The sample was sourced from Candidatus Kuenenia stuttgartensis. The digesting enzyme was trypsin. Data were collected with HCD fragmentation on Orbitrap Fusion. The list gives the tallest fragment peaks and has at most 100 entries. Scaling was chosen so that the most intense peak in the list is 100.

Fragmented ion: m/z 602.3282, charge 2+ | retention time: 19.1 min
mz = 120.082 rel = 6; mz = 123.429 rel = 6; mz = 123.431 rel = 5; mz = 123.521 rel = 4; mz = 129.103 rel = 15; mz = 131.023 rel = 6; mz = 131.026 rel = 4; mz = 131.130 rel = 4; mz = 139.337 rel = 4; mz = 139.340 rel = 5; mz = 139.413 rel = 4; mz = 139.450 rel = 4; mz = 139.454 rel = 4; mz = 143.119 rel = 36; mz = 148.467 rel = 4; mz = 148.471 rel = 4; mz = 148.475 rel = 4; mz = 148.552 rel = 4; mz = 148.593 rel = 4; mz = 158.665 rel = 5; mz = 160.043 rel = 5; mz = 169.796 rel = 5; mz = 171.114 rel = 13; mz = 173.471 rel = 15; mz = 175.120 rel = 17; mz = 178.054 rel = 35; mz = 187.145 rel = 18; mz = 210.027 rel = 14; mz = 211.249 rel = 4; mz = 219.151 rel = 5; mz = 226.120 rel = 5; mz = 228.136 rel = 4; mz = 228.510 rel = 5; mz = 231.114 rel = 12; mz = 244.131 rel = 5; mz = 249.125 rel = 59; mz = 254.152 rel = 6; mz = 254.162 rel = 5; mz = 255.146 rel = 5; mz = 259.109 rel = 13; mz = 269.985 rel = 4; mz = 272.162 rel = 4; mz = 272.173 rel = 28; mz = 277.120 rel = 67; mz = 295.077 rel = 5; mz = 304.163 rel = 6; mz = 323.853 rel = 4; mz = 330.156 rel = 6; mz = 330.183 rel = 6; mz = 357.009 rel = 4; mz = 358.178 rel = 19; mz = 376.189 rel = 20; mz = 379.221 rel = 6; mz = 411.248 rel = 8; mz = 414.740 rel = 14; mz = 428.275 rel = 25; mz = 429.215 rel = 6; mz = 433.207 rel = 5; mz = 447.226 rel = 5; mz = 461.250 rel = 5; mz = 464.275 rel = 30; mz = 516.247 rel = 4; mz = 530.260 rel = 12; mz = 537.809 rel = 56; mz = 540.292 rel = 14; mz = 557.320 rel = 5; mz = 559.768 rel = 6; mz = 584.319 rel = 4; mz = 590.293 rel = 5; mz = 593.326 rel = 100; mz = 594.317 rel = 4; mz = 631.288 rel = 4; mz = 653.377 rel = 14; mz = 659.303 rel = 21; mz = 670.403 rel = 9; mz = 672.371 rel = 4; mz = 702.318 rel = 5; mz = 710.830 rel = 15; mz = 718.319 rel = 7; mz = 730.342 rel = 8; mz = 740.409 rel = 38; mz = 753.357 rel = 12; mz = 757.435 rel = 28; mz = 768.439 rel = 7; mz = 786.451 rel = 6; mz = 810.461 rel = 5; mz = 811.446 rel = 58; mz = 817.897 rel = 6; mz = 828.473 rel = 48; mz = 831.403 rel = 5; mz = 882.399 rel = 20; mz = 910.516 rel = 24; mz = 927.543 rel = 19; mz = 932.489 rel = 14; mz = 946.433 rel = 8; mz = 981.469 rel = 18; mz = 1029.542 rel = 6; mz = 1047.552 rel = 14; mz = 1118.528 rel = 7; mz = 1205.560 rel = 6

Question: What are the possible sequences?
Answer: EFVASLERPR
Chance of being right: 0.99

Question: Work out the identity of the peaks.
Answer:
  120.08 imm F
  143.12 int(VA-CO)
  171.11 int(VA)
  175.12 y1
  249.13 a2
  254.15 int(ASL-H2O)
  254.16 y2-H2O
  255.15 y2-NH3
  259.11 b2-H2O
  272.16 int(ASL)
  272.17 y2
  277.12 b2
  358.18 b3-H2O
  376.19 b3
  379.22 y6++
  411.25 y3-NH3
  414.74 y7++
  428.28 y3
  429.22 b4-H2O
  447.23 b4
  464.28 y8++
  516.25 b5-H2O
  537.81 y9++
  540.29 y4-NH3
  557.32 y4
  593.33 precursor-H2O++
  653.38 y5-NH3
  670.40 y5
  740.41 y6-NH3
  757.44 y6
  810.46 y7-H2O
  811.45 y7-NH3
  828.47 y7
  910.52 y8-NH3
  927.54 y8
  932.49 b8
  1029.54 b9

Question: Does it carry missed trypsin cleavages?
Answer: Count: 0.

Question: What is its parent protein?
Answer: 6-phosphogluconate dehydrogenase, decarboxylating (gnd, Q1PUZ1, Kuenenia stuttgartiensis), residues 60 to 69.